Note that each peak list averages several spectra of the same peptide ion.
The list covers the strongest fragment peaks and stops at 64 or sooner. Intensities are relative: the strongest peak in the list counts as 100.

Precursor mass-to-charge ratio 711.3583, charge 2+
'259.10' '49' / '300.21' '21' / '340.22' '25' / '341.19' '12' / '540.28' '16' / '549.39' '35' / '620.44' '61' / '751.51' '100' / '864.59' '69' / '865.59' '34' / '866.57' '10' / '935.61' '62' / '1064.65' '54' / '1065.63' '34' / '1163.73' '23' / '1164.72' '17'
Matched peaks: 549.39: y4 | 620.44: y5 +A | 751.51: y6 +M | 864.59: y7 +L | 935.61: y8 +A | 1064.65: y9 +E | 1163.73: y10 +V | 259.10: b2 +EE | 340.22: b3-H2O | 540.28: b5-H2O | 865.59: y7 isotope | 1065.63: y9 isotope | 1164.72: y10 isotope
Shortlist: {"EEVEALMAFQVR": "secure"}
Modified residues: none
Elemental formula: C62H100N16O20S
Theoretical neutral mass: 1420.7021 Da
Residues whose order the peaks leave open: F9-R12

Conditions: The sample was obtained from Zea mays. The spectra were recorded with HCD fragmentation. Fragment tolerance: 0.5 m/z.